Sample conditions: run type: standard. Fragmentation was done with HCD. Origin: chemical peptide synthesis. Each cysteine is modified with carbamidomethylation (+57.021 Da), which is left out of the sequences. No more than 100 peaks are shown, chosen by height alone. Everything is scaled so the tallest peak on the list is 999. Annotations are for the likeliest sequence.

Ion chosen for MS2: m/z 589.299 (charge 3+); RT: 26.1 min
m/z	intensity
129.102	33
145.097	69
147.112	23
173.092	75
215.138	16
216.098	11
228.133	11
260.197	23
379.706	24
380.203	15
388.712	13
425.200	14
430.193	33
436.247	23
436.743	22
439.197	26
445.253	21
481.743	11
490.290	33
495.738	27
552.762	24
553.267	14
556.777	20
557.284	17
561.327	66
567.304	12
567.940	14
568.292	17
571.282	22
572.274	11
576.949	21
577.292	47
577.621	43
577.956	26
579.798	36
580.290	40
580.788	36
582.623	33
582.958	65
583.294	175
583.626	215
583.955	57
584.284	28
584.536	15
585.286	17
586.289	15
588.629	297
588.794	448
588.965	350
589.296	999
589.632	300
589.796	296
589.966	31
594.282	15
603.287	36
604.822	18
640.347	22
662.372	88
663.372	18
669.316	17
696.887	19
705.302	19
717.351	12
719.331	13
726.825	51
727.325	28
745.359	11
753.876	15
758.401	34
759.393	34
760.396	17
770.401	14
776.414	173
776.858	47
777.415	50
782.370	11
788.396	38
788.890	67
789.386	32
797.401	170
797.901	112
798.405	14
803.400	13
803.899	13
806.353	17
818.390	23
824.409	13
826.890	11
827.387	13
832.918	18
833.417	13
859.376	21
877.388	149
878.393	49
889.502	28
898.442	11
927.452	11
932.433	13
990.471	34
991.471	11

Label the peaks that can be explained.
- y1, 147.11
- y2, 260.20
- y4, 490.29
- y5, 561.33
- y6, 662.37
- y7, 776.41
- y7^2+, 388.71
- y8, 889.50
- y8^2+, 445.25
- y14^2+, 753.88
- y15^2+, 797.40
- y16^2+, 832.92
- b2, 173.09
- b8, 806.35
- b9, 877.39
- b9^2+, 439.20
- b10, 990.47
- b10^2+, 495.74
- b11^2+, 552.76
- b12^2+, 603.29
- y1-18, 129.10
- y7-18, 758.40
- y7-17, 759.39
- y7-18^2+, 379.71
- y7-17^2+, 380.20
- y8-18^2+, 436.25
- y8-17^2+, 436.74
- y15-18^2+, 788.40
- y15-17^2+, 788.89
- y16-17^2+, 824.41
- b9-18, 859.38
- b9-18^2+, 430.19
- b12-18^2+, 594.28
- a2, 145.10
- prec-18^3+, 583.29
- prec-17^3+, 583.63
- prec^3+, 589.30
- NT internal, 216.10
- LN internal, 228.13
- b11^2+ isotope, 553.27
- prec^3+ isotope, 589.63
- prec^3+ 2nd isotope, 589.97
- y6 isotope, 663.37
- y7-17 isotope, 760.40
- y7 isotope, 777.42
- y15-17^2+ isotope, 789.39
- y15^2+ isotope, 797.90
- y15^2+ 2nd isotope, 798.41
- y16^2+ isotope, 833.42
- b9 isotope, 878.39
- b10 isotope, 991.47

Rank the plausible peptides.
TASDKTDSALNTATEIK
Confidence: 99%
Other possibilities: -